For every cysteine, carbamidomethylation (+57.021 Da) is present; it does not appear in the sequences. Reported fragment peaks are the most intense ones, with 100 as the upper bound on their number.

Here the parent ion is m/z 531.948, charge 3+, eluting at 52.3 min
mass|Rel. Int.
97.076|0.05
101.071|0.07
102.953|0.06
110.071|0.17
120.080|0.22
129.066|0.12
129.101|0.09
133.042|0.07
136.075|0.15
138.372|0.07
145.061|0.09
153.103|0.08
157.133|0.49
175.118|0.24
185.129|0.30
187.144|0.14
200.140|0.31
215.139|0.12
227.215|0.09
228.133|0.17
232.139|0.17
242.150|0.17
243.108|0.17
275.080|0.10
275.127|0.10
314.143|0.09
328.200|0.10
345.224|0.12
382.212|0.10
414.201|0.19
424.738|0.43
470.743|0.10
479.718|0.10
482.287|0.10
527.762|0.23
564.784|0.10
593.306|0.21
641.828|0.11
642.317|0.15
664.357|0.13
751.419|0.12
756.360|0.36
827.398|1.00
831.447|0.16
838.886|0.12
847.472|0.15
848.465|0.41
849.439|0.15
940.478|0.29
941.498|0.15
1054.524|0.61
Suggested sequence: LAGANINIANCHLGR (confidence 0.99)
PTMs: only the fixed ones
Calculated mass: 1592.8205 Da
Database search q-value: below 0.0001
Organism: Toxoplasma gondii
Annotated peaks: [(827.398, "y(7)+"), (1054.524, "y(9)+"), (157.133, "a(2)+"), (756.360, "y(6)+"), (200.140, "internal NI-CO"), (185.129, "b(2)+"), (940.478, "y(8)+"), (175.118, "y(1)+"), (527.762, "y(9)++"), (414.201, "y(7)++"), (232.139, "y(2)+"), (228.133, "internal NI"), (243.108, "internal GAN"), (110.071, "imm H"), (242.150, "b(3)+"), (642.317, "y(5)+"), (345.224, "y(3)+"), (129.066, "internal AG"), (482.287, "y(4)+"), (275.080, "internal NC"), (470.743, "y(8)++"), (328.200, "y(3)-NH3+"), (314.143, "internal AGAN"), (133.042, "imm C(cam)"), (101.071, "internal AG-CO")]

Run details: The origin of the sample is Toxoplasma gondii ME49. Conditions of this sample: strain: ME49; extract: in-gel tryptic digest. Proteins were proteolysed with trypsin. Acquisition instrument: Orbitrap Eclipse.